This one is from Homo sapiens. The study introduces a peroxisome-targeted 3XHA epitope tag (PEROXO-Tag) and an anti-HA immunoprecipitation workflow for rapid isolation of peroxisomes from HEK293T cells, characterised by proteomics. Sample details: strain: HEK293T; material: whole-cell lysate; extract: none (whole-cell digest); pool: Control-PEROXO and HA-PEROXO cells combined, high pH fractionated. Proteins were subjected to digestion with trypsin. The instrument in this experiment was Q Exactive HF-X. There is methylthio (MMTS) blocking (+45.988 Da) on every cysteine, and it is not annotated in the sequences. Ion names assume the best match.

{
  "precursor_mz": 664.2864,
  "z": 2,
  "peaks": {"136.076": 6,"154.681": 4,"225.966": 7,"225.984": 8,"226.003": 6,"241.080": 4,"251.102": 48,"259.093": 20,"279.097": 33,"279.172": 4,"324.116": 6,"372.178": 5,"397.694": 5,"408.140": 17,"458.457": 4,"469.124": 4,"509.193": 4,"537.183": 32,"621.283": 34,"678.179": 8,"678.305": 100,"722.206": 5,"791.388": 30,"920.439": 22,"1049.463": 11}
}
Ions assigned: y2 (324.116) | y5 (621.283) | y6 (678.305) | y7 (791.388) | y8 (920.439) | b2 (279.097) | b3 (408.140) | b4 (537.183) | a2 (251.102) | int(EE-H2O) (241.080) | int(EE) (259.093) | int(EEI) (372.178) | immonium Y (136.076)
Possible identities:
1) DYEEIGPSICR (prob. 99%)
Modified residues: only the fixed ones; Molecular formula: C55H86N14O20S2; Theoretical neutral mass: 1326.5584 Da; Precursor error: -0.1 ppm; Matched intensity: 83%; Cleavages seen: 6 of 10; Source protein: Actin-related protein 3 (ACTR3, P61158); Position in protein: 399-409; Taxon: Homo sapiens; Order not fixed by the main ion series: D1-Y2, P7-I9, C10-R11